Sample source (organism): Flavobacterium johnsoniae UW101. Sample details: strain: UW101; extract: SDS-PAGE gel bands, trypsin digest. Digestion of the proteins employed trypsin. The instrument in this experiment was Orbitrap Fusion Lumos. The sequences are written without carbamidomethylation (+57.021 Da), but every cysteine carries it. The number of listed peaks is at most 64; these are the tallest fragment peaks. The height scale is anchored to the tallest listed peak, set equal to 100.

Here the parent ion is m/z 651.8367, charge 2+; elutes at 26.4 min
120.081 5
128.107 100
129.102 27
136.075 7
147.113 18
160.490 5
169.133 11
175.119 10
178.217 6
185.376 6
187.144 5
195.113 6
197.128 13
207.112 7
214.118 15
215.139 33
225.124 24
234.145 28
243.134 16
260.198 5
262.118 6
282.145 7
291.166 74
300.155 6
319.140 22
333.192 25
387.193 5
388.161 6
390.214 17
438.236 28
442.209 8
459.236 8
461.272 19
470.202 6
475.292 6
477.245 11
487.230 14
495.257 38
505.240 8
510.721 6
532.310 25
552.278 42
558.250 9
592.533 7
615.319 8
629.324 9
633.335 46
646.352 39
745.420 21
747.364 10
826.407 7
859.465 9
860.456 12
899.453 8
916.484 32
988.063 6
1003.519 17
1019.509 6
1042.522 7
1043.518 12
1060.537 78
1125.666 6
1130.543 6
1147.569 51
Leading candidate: (+42.01)-ISGSGNVNASNLK (0.80)
Observed mass: 1301.659 Da
Annotation: a1 128.107; y11 1060.537; y12 1147.569; y6 646.352; a2 215.139; y9 916.484; y1-H2O 129.102; y5 532.310; b2-H2O 225.124; y7 745.420; y4 461.272; y1 147.113; y10 1003.519; b2 243.134; int. NV 214.118; y11-NH3 1043.518; b6 558.250; y6-NH3 629.324; y8 859.465; y9-NH3 899.453; b3-H2O 282.145; y11-H2O 1042.522; y12-NH3 1130.543; b3 300.155; y2 260.198